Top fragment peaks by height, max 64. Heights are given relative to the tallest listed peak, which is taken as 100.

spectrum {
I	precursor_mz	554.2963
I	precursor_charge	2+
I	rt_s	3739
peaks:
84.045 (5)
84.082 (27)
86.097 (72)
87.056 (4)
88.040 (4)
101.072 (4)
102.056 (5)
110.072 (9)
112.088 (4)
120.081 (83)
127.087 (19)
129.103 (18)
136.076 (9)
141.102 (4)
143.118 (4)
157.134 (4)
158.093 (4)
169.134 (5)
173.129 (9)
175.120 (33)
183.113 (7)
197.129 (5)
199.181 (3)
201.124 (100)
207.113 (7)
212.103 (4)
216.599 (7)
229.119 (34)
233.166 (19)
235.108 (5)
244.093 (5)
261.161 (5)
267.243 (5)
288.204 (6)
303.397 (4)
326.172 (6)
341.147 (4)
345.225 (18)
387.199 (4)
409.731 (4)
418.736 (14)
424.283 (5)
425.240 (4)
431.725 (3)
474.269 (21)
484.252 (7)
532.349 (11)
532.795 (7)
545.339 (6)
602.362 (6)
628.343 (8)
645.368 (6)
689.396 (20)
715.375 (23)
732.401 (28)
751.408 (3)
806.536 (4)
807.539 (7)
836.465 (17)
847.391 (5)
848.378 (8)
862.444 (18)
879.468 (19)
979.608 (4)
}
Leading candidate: DLFSK(carb)EGLR
How sure: 0.90
Modifications: carbamylation on K5
Chemical formula: C48H78N14O16
Calculated monoisotopic mass: 1106.5720 Da
Intensity explained: 64%
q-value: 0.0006
Neutral mass: 1106.578 Da
Residues the ladder does not order: D1-L2
Assigned peaks: imm(E-H2O) (84.05), imm(L/I) (86.10), a1 (88.04), imm(E) (102.06), imm(R-NH3) (112.09), imm(F) (120.08), y1-NH3 (158.09), y1 (175.12), a2 (201.12), int(FS-CO) (207.11), b2 (229.12), int(LF-CO) (233.17), int(FS) (235.11), int(LF) (261.16), y2 (288.20), y3 (345.23), y7-NH3²⁺ (431.73), y4 (474.27), y5-NH3 (628.34), y5 (645.37), y6-NH3 (715.38), y6 (732.40), y7-NH3 (862.44), y7 (879.47)

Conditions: The sample under study is from Methanococcus maripaludis. The sample: strain: JJ (DSM 2067); genome: CP026606; material: cells; medium: McSe medium. Digestion enzyme: trypsin. Spectra were acquired by HCD fragmentation; the instrument was Q Exactive.